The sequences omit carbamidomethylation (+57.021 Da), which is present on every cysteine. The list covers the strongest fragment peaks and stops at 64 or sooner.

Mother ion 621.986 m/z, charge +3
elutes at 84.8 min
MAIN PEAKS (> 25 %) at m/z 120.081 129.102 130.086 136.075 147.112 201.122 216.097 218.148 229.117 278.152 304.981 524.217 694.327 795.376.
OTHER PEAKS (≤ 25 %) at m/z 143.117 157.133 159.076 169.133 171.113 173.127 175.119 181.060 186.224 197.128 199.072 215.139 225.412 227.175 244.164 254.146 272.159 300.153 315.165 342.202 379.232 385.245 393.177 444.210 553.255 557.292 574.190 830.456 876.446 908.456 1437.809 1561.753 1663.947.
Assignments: y1-H2O (129.102) | y1-NH3 (130.086) | internal GL-CO (143.117) | y1 (147.112) | internal AS (159.076) | internal GL (171.113) | internal LT-H2O (197.128) | b2-NH3 (199.072) | internal VE-CO (201.122) | internal LT (215.139) | b2 (216.097) | internal IL (227.175) | internal VE (229.117) | internal LAS (272.159) | y2 (278.152) | b3 (315.165) | internal VEI (342.202) | internal ILAS (385.245) | y3 (393.177) | b4 (444.210) | y4 (524.217) | b5 (557.292) | y6 (694.327) | y7 (795.376) | y8 (908.456)
Best hit: SQVEILASQLTGLMDMK - 99%
Formula: C79H138N20O27S2; Calculated monoisotopic mass: 1862.9482 Da; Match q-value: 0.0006; Protein: Sortilin-related receptor (Sorl1, O88307); Organism: Mus musculus; Measured neutral mass: 1862.936 Da

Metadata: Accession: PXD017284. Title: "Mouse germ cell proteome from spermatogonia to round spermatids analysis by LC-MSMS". The sample originates from Mus musculus. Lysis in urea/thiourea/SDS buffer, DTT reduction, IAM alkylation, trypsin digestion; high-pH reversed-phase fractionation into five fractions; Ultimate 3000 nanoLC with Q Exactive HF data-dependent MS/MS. Recorded for this sample: material: male germ cells; fraction: fraction 4. The protease used was trypsin. Acquired on Q Exactive HF with HCD.